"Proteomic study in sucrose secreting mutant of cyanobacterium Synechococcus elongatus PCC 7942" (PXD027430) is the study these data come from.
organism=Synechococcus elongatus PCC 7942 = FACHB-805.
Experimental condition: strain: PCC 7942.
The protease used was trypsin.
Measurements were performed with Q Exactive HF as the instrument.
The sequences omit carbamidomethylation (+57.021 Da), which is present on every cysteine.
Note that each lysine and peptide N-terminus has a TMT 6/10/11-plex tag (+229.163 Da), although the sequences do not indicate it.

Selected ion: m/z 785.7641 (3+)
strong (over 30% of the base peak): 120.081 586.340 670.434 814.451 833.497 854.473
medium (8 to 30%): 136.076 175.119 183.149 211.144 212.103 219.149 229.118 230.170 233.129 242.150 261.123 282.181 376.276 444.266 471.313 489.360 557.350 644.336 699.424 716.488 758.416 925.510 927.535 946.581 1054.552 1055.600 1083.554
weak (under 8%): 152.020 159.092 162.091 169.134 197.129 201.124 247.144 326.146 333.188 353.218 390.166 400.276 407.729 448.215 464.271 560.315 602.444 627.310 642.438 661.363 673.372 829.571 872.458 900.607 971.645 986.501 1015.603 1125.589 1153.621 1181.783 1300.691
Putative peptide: GLADLDLQFVEAPLPVTGDR, 99%
Modified residues: only the fixed ones
Elemental formula: C103[13C]4H172N25[15N]O33
Error: +0.9 ppm
Intensity explained: 54%
Cleavages seen: 14 of 19
Protein match: DUF2996 domain-containing protein (Synpcc7942_1908, Q31LY1)
Species: Synechococcus elongatus
Measured neutral mass: 2354.270 Da
Peak labels: [(120.081, "immonium F"), (169.134, "internal PV-28"), (175.119, "y1"), (183.149, "internal PL-28"), (197.129, "internal PV"), (201.124, "internal VT"), (211.144, "internal PL"), (219.149, "internal FV-28"), (229.118, "internal DL"), (230.170, "whole tag"), (242.150, "internal LQ"), (247.144, "internal FV"), (282.181, "internal APL"), (400.276, "b2"), (448.215, "y4"), (471.313, "b3"), (586.340, "b4"), (627.310, "y6-17"), (644.336, "y6"), (699.424, "b5"), (814.451, "b6"), (854.473, "y8"), (925.510, "y9"), (927.535, "b7"), (1054.552, "y10"), (1055.600, "b8"), (1153.621, "y11"), (1300.691, "y12")]